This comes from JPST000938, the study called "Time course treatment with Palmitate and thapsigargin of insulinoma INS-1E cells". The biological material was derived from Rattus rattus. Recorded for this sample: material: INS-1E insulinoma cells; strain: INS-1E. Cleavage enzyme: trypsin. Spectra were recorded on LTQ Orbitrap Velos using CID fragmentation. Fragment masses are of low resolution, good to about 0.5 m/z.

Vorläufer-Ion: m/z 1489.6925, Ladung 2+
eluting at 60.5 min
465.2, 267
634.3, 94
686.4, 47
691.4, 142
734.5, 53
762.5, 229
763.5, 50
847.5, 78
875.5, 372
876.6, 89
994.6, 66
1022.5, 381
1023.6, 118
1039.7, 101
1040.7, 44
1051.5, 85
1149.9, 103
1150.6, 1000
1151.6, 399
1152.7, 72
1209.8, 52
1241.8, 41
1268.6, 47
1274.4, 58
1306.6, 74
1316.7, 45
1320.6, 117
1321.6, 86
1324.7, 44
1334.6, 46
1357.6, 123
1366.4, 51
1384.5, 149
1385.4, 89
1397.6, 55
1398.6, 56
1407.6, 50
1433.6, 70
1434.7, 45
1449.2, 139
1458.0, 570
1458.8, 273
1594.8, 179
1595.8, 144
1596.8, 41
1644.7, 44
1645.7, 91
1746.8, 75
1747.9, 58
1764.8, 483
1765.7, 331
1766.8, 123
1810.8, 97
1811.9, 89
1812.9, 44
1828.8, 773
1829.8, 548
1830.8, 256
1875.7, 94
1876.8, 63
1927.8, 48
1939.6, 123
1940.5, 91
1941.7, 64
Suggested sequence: [iTRAQ8plex]-C[Carbamidomethyl]PEALFQPSFLGM[Oxidation]ESC[Carbamidomethyl]GIHETTF
P(correct): 90%
PTMs: an iTRAQ 8-plex tag on the N-terminus, carbamidomethylation on C1, oxidation on M13 and carbamidomethylation on C16 | Elemental formula: C124[13C]7H196N31[15N]O41S3 | Error: +3.4 ppm | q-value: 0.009 | Peptide ends: one end was not made by the enzyme | Order taken from the database: P2-E3, P8-S9, F10-L11, G12-E14, S15-I18, H19-F23
Labelled peaks: 1150.6 is b7 | 1828.8 is y16 | 1829.8 is y16 isotope | 1151.6 is b7 isotope | 1022.5 is b6 | 875.5 is b5 | 465.2 is b1 | 762.5 is b4 | 1594.8 is b11 | 1384.5 is y12 | 1595.8 is b11 isotope | 691.4 is b3 | 1023.6 is b6 isotope | 1810.8 is y16-H2O | 634.3 is y5 | 1385.4 is y12 isotope | 876.6 is b5 isotope | 1811.9 is y16-H2O isotope | 1051.5 is y9 | 847.5 is a5 | 1306.6 is a9 | 994.6 is a6 | 734.5 is a4 | 1366.4 is y12-H2O | 763.5 is b4 isotope | 1334.6 is b9 | 1316.7 is b9-H2O | 1644.7 is y14